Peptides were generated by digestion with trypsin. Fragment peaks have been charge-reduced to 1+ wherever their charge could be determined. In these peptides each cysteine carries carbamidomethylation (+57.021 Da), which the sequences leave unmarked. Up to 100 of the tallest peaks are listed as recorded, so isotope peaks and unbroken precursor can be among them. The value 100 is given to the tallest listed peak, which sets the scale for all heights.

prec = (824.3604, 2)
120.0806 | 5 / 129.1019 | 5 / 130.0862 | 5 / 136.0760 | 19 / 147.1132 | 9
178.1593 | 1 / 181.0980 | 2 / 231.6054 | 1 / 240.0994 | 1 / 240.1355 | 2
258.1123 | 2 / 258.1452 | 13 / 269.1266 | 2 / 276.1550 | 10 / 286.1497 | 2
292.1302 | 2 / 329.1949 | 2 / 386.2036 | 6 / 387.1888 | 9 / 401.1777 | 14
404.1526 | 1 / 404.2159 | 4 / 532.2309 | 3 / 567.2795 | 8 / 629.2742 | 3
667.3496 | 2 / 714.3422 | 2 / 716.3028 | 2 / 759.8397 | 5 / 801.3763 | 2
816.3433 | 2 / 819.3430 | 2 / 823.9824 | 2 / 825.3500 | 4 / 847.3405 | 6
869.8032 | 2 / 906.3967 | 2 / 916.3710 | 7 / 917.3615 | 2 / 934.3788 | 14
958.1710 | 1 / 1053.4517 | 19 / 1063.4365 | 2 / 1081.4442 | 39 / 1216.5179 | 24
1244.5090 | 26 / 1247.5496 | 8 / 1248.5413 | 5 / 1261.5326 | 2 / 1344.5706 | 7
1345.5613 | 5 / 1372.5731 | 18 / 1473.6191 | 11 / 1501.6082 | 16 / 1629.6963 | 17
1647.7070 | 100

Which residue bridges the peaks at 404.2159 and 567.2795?
Peak-to-peak difference 163.0636; matches tyrosine (Y), residue mass 163.0633.

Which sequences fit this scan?
- ERDPMSMSFYQEK, 99%

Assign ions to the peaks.
immonium F = 120.0806, y1-H2O = 129.1019, y1-NH3 = 130.0862, immonium Y = 136.0760, y1 = 147.1132, y2-H2O = 258.1452, b2-NH3 = 269.1266, y2 = 276.1550, b2 = 286.1497, YQ internal = 292.1302, y3-H2O = 386.2036, y3-NH3 = 387.1888, b3 = 401.1777, y3 = 404.2159, y4 = 567.2795, b5 = 629.2742, y5 = 714.3422, b6 = 716.3028, y12++ = 759.8397, y6 = 801.3763, b7 = 847.3405, b8-H2O = 916.3710, b8-NH3 = 917.3615, b8 = 934.3788, a9 = 1053.4517, b9-H2O = 1063.4365, b9 = 1081.4442, a10 = 1216.5179, b10 = 1244.5090, y10 = 1247.5496, y11-H2O = 1344.5706, b11 = 1372.5731, a12 = 1473.6191, b12 = 1501.6082, parent = 1647.7070